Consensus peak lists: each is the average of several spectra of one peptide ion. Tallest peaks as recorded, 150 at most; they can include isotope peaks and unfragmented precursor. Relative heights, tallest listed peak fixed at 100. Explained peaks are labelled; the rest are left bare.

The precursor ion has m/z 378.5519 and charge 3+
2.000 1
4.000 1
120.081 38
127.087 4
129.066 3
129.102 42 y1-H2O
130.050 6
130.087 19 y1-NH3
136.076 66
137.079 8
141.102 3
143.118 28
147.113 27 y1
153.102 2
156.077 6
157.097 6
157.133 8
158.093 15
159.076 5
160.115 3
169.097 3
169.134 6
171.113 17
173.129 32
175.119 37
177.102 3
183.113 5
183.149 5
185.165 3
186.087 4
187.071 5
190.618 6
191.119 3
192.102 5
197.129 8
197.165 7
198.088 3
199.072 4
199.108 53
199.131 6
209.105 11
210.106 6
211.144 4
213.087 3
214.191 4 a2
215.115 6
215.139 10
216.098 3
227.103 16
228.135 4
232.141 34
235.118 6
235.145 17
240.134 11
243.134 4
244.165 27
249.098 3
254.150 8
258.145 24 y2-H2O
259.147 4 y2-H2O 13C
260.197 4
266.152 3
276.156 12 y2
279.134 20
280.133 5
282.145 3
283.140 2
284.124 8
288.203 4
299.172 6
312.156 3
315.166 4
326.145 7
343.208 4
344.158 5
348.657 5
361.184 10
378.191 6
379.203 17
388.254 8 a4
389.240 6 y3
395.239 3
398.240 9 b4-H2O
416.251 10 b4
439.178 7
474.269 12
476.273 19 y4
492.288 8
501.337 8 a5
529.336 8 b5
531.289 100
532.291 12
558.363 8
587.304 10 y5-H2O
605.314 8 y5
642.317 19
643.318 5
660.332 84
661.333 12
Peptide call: KISSLESLEK (0.90)
Modifications: none; Intensity explained: 18%

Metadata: Organism: Escherichia coli. The fragments were produced by HCD.